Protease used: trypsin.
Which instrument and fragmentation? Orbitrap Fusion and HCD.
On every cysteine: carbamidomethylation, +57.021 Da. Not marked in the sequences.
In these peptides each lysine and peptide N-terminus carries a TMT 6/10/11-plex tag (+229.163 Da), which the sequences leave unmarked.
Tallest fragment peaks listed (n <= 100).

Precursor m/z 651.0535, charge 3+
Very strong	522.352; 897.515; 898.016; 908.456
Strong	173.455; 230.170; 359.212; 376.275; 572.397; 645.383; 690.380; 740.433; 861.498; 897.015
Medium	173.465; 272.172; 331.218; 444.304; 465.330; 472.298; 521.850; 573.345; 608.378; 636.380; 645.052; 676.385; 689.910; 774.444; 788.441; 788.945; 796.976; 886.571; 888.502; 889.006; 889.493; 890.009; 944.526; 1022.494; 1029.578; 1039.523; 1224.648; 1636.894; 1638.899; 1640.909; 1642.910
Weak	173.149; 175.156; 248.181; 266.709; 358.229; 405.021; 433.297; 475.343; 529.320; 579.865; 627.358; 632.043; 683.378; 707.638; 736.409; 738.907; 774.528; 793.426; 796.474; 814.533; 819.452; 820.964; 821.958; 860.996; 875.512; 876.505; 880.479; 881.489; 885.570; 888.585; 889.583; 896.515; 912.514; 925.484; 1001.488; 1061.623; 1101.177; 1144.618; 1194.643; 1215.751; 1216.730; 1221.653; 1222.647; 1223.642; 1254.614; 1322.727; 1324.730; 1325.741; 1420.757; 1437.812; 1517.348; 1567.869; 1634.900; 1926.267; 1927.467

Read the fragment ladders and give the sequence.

Precursor m/z 651.0535 at 3+ works out to 1950.139 Da neutral mass.

y-ion series, C-terminus onward, starting at 19.018 (water plus a proton):
y1 376.275: +357.257 = K(+229.16)
y2 475.343: +99.068 = V
y3 572.397: +97.054 = P
y 1215.751: +643.354 = an unassigned stretch
From the last y ion to the intact peptide (MH+): 735.39 = an unassigned stretch

b series (read from the N-terminus; start 1.007, a proton):
b1 359.212: +358.205 = E with the terminal +229.16
b2 472.298: +113.086 = L/I
b3 573.345: +101.047 = T
b4 736.409: +163.064 = Y
b5 793.426: +57.017 = G
b6 908.456: +115.030 = a gap consistent with D
b7 1022.494: +114.038 = N

From b 1022.494, y 572.397 and the neutral mass: 357.26 = K(+229.16)

From these steps alone: ELTYG(115.030 Da)NKPVK. I and L are not distinguished.

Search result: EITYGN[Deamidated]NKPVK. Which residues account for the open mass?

115.030 Da is N[Deamidated], whose residues add up to 115.027.
Total: 1950.139 Da calculated, 1950.139 Da from the precursor.

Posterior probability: 0.99
Annotation: 376.275 [y1], 475.343 [y2], 572.397 [y3], 465.330 [y4++], 522.352 [y5++], 579.865 [y6++], 1215.751 [y7], 608.378 [y7++], 689.910 [y8++], 740.433 [y9++], 796.976 [y10++], 359.212 [b1], 472.298 [b2], 573.345 [b3], 736.409 [b4], 793.426 [b5], 908.456 [b6], 1022.494 [b7], 690.380 [b8++], 738.907 [b9++], 788.441 [b10++], 331.218 [a1], 444.304 [a2], 645.052 [parent-H2O+++], 645.383 [parent-NH3+++], 230.170 [cleaved tag], 788.945 [b10++ M+1]